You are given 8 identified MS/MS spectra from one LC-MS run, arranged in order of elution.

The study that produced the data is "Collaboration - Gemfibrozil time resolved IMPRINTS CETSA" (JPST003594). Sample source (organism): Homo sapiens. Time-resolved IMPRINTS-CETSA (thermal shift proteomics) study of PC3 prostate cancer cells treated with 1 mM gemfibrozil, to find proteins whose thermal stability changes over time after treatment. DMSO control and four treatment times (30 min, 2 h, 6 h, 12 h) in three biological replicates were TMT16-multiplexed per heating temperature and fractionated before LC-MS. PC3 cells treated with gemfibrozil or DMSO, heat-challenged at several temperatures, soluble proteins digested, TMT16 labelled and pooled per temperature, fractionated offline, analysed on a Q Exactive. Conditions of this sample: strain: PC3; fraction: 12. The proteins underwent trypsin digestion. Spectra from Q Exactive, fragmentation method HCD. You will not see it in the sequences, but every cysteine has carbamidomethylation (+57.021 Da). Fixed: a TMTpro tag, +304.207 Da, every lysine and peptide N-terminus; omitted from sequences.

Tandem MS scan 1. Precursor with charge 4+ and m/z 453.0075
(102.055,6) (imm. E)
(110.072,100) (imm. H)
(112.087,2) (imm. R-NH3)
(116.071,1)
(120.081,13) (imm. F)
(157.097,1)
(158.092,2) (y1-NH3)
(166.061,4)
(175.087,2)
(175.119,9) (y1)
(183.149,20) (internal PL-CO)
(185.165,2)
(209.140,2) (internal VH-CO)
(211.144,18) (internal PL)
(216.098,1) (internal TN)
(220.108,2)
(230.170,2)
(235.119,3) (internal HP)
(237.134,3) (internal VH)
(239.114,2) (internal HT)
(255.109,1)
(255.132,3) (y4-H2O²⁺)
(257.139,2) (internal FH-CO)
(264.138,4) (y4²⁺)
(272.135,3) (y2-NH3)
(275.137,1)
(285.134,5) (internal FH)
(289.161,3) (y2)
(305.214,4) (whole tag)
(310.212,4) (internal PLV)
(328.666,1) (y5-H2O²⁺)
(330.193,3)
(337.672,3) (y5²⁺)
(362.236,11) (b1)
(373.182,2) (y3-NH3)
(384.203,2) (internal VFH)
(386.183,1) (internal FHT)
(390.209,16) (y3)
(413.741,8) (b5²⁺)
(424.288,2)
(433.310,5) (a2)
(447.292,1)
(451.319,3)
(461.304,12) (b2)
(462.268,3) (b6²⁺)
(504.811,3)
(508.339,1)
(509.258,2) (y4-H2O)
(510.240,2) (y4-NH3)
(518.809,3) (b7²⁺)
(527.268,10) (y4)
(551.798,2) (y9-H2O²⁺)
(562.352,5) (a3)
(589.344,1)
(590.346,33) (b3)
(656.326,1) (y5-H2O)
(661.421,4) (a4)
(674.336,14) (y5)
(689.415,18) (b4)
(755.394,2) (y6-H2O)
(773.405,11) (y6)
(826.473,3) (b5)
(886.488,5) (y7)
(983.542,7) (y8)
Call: GVEVHPLVFHTNR
Confidence in the match: 99%

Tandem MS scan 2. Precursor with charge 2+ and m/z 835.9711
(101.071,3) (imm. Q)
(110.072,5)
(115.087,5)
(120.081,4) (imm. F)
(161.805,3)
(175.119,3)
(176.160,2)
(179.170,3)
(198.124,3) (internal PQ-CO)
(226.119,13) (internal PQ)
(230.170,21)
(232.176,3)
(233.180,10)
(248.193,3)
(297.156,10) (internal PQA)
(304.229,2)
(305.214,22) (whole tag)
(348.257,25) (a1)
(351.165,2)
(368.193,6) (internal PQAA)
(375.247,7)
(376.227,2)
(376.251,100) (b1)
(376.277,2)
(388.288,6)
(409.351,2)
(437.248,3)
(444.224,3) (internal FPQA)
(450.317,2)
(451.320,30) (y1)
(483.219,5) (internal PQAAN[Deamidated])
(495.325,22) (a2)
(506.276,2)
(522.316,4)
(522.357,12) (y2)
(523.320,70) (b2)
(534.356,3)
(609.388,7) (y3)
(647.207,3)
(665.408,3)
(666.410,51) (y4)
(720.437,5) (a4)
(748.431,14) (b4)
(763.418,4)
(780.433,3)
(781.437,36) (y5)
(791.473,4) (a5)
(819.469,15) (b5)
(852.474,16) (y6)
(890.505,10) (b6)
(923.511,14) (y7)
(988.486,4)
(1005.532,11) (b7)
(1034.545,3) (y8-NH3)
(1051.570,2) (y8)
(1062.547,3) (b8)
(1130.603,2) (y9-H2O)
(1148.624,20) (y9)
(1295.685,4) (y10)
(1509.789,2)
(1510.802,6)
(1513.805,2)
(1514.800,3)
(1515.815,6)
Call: AFPQAAN[Deamidated]GSAK
Confidence in the match: 99%

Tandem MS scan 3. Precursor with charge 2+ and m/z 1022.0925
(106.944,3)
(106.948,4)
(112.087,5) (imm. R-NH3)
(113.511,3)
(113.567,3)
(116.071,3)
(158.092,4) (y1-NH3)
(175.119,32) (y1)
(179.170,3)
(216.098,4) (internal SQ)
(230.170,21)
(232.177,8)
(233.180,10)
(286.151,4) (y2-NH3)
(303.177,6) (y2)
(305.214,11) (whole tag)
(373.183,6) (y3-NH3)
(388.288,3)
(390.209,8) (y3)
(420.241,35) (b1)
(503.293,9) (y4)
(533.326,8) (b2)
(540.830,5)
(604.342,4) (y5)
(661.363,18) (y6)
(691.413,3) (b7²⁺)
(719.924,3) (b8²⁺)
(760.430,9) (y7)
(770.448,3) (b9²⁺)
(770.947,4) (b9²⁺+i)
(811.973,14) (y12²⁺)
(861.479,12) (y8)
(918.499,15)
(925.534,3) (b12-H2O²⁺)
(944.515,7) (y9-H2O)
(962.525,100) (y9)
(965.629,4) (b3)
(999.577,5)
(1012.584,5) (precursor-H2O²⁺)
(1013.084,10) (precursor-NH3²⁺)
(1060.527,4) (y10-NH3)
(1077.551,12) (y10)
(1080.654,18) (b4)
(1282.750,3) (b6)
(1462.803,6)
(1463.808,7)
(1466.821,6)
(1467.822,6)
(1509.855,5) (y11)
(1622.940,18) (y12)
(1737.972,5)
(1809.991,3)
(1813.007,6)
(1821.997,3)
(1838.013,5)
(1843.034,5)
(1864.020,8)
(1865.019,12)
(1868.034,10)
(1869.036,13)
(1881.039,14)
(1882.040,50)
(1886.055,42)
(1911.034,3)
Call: DIKDTTVGTLSQR picked at isotope +1
Confidence in the match: 99%

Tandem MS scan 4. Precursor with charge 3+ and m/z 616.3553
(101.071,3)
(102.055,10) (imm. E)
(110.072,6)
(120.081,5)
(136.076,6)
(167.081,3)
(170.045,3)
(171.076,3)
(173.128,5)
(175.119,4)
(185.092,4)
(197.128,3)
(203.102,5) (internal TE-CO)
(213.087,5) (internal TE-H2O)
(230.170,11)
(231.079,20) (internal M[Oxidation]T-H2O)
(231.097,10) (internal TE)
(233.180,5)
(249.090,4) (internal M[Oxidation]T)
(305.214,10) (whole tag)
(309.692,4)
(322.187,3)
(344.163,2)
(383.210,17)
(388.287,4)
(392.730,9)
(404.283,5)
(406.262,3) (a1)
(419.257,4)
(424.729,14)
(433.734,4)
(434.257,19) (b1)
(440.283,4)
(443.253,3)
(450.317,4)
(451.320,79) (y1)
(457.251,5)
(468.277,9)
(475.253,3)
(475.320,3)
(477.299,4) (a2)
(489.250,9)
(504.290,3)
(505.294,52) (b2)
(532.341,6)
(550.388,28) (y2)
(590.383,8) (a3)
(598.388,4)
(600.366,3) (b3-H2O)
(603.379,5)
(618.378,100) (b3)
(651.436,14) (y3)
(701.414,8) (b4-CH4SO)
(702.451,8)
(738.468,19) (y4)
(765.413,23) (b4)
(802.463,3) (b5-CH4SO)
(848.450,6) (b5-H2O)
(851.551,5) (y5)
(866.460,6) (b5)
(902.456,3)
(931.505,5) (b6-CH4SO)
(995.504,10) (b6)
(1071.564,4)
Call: EALM[Oxidation]TELSTVK picked at isotope +1
Confidence in the match: 99%

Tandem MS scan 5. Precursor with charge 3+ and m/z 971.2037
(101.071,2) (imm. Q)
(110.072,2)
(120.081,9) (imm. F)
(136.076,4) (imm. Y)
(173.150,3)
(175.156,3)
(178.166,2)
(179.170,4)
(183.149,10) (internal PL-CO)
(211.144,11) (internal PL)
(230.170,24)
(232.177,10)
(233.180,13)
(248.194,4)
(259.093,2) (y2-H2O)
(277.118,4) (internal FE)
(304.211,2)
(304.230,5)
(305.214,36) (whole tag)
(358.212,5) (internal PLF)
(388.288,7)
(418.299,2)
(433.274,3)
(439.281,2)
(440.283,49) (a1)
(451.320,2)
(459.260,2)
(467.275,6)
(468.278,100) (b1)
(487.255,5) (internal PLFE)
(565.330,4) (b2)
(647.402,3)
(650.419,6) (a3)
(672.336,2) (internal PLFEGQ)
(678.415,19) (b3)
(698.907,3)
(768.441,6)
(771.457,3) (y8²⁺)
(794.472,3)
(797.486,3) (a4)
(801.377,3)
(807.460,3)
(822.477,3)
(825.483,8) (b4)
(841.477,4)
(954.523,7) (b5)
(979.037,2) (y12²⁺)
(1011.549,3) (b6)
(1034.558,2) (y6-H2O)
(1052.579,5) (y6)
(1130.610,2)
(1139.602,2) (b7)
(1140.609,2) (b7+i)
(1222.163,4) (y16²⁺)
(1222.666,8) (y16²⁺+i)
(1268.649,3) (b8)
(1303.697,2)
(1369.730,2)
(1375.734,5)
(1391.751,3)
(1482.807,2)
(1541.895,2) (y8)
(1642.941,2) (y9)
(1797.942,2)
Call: YPLFEGQETGKKETIEE picked at isotope +1
Confidence in the match: 99%

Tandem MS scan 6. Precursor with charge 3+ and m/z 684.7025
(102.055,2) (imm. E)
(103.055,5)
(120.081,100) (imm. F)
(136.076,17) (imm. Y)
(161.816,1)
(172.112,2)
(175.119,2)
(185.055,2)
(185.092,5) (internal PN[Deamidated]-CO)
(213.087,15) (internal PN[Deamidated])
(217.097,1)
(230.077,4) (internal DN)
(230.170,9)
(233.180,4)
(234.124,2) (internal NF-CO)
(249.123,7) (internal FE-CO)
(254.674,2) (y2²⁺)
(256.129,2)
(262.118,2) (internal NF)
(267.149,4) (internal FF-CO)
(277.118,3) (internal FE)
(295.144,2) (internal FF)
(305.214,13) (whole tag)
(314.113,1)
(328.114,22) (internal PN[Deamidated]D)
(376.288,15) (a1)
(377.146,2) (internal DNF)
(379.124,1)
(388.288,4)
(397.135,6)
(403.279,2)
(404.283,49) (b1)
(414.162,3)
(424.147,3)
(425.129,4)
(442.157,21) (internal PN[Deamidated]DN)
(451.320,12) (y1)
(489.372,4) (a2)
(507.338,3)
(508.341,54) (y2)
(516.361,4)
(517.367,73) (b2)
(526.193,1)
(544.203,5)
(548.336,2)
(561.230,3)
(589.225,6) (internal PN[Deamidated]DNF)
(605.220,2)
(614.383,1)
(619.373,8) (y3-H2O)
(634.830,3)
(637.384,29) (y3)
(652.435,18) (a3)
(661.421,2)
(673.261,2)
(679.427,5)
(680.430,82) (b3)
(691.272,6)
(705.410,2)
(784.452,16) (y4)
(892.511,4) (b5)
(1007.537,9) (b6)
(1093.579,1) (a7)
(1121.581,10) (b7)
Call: VLYPN[Deamidated]DNFFEGK
Confidence in the match: 95%

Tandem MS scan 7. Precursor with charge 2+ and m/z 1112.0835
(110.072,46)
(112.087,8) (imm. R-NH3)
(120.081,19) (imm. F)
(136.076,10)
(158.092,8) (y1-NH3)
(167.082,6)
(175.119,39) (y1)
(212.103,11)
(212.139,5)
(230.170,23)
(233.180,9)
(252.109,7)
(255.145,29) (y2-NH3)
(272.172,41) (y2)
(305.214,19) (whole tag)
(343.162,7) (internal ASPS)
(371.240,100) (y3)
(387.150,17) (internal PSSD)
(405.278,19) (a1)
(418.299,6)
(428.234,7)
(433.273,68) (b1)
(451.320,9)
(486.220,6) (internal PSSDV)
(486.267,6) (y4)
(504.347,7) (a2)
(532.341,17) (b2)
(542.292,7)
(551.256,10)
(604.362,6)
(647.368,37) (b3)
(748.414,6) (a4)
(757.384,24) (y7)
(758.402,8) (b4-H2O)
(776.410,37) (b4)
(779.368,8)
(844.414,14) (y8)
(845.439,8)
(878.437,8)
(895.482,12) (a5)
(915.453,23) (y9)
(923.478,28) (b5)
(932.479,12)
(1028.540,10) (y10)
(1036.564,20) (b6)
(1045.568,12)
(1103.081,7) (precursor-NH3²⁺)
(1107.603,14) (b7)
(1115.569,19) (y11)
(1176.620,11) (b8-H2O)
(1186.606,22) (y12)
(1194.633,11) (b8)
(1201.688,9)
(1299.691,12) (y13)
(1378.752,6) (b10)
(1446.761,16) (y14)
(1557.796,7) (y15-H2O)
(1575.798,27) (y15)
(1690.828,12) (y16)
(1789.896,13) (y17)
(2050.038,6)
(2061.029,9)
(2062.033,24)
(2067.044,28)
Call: QVDEFLASIASPSSDVPR picked at isotope +1
Confidence in the match: 99%

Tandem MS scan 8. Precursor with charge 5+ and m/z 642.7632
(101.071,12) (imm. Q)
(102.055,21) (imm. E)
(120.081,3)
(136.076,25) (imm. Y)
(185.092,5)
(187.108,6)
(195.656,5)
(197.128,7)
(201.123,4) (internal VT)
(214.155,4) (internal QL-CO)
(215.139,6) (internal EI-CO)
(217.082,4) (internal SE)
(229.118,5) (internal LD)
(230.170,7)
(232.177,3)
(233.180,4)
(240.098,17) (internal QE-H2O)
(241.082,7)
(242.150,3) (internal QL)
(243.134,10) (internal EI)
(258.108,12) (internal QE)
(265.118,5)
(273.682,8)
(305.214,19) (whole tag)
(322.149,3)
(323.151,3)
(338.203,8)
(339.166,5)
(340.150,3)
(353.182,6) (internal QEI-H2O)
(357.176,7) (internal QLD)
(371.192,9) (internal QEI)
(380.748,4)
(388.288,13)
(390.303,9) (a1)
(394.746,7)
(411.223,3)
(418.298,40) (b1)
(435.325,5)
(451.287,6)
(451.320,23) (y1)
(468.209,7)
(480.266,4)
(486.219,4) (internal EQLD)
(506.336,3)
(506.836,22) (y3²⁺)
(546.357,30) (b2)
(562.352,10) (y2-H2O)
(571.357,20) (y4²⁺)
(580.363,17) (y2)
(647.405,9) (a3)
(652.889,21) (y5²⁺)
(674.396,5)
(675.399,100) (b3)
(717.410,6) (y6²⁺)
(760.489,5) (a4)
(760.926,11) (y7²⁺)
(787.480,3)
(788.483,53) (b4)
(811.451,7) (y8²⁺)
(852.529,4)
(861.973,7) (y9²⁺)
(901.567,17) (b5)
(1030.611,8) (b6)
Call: IQEIIEQLDVTTSEYEKEK picked at isotope +2
Confidence in the match: 99%